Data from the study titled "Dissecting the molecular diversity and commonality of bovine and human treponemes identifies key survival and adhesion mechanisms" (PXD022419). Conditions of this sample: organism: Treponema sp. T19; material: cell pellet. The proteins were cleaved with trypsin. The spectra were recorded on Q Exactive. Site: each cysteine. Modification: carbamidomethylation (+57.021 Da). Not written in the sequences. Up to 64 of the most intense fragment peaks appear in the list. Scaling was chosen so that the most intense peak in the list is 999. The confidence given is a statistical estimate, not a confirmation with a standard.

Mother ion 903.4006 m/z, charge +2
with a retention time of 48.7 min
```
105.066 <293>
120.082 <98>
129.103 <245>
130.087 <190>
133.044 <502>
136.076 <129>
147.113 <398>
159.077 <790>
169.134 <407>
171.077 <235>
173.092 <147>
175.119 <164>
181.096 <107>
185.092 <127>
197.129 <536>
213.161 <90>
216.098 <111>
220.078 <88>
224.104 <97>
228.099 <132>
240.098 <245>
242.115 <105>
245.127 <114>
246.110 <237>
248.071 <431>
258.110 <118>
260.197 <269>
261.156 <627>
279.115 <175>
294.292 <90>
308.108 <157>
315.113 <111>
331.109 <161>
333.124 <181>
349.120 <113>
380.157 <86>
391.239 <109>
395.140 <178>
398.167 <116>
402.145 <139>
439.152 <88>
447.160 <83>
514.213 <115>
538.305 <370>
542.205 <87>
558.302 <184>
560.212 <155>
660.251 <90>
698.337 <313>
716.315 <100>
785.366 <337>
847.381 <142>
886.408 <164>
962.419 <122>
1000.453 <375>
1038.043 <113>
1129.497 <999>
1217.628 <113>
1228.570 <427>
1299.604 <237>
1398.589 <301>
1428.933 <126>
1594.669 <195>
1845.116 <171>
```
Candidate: SASCTAVENTSCFMLK
Match confidence: 99%
Modified residues: only the fixed ones | Elemental formula: C73H120N20O27S3 | Error: +4.0 ppm | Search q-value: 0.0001 | Protein: diguanylate cyclase (HMPREF9195_00689, A0AA87TFB2) | Location: 96-111
What each peak is:
```
105.066 <293> = none
120.082 <98> = immonium F
129.103 <245> = y1-H2O
130.087 <190> = y1-NH3
133.044 <502> = immonium C(cam)
136.076 <129> = none
147.113 <398> = y1
159.077 <790> = b2
169.134 <407> = none
171.077 <235> = none
173.092 <147> = none
175.119 <164> = none
181.096 <107> = none
185.092 <127> = none
197.129 <536> = none
213.161 <90> = none
216.098 <111> = none
220.078 <88> = none
224.104 <97> = none
228.099 <132> = b3-H2O
240.098 <245> = none
242.115 <105> = none
245.127 <114> = none
246.110 <237> = b3
248.071 <431> = none
258.110 <118> = none
260.197 <269> = y2
261.156 <627> = none
279.115 <175> = none
294.292 <90> = none
308.108 <157> = none
315.113 <111> = internal CTA-H2O
331.109 <161> = internal SCT-H2O
333.124 <181> = internal CTA
349.120 <113> = internal SCT
380.157 <86> = none
391.239 <109> = y3
395.140 <178> = internal SCF
398.167 <116> = none
402.145 <139> = none
439.152 <88> = none
447.160 <83> = none
514.213 <115> = none
538.305 <370> = y4
542.205 <87> = none
558.302 <184> = none
560.212 <155> = b6-H2O
660.251 <90> = none
698.337 <313> = y5
716.315 <100> = none
785.366 <337> = y6
847.381 <142> = none
886.408 <164> = y7
962.419 <122> = none
1000.453 <375> = y8
1038.043 <113> = none
1129.497 <999> = y9
1217.628 <113> = none
1228.570 <427> = y10
1299.604 <237> = y11
1398.589 <301> = none
1428.933 <126> = none
1594.669 <195> = none
1845.116 <171> = none
```